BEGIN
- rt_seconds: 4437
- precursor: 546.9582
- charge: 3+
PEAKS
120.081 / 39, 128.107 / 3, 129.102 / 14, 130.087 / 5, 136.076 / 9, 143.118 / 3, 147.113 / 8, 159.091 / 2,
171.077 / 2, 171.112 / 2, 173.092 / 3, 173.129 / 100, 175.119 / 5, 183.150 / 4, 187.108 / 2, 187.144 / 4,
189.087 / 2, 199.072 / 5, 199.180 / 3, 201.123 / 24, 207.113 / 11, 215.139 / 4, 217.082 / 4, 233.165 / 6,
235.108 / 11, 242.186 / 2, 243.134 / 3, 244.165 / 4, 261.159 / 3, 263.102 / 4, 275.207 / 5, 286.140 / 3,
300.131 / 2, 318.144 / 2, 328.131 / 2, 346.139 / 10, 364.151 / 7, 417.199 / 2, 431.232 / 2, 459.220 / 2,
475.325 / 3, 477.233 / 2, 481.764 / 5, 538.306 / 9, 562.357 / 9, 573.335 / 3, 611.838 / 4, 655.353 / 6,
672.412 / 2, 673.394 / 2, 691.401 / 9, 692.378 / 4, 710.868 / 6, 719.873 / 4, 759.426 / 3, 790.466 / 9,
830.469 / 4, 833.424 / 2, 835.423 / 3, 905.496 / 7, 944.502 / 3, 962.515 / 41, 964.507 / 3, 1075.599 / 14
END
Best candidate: SLESFLGN(+0.98)VESSLKK
Estimated confidence: 0.99
Formula: C72H119N17O26
Theoretical neutral mass: 1637.8512 Da
Error: +0.9 ppm
Share of listed intensity explained: 84%
Cleavages seen: 12 of 14
Observed mass: 1637.853 Da
Interpreted peaks: 173.129 is a2, 962.515 is y9, 120.081 is imm. F, 201.123 is b2, 129.102 is y1-H2O, 1075.599 is y10, 235.108 is int. SF, 207.113 is int. SF-CO, 346.139 is int. ESF-H2O, 691.401 is y6, 790.466 is y7, 562.357 is y5, 538.306 is y10²⁺, 147.113 is y1, 905.496 is y8, 364.151 is int. ESF, 710.868 is y13-H2O²⁺, 233.165 is int. FL-CO, 655.353 is y12²⁺, 481.764 is y9²⁺, 199.072 is int. ES-H2O, 130.087 is y1-NH3, 275.207 is y2, 611.838 is y11²⁺, 719.873 is y13²⁺, 217.082 is int. ES, 215.139 is int. LE-CO, 286.140 is int. LGN(+0.98), 143.118 is int. LG-CO, 243.134 is int. LE, 944.502 is y9-H2O, 475.325 is y4, 261.159 is int. FL, 171.112 is int. LG, 242.186 is int. LK, 417.199 is b4, 189.087 is int. ES-CO, 477.233 is int. LESF, 673.394 is y6-H2O

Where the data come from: The sample was sourced from Maribacter sp. MAR_2009_72. Recorded for this sample: strain: MAR_2009_72 (DSM 29384); material: cells; medium: HaHa_100V with 0.3 g/L casamino acids; treatment: galactose; dose: 2 g/L; time: harvest at OD600 0.25. Protease for the digest: trypsin. Instrument used: Q Exactive HF. Fragmentation used: HCD.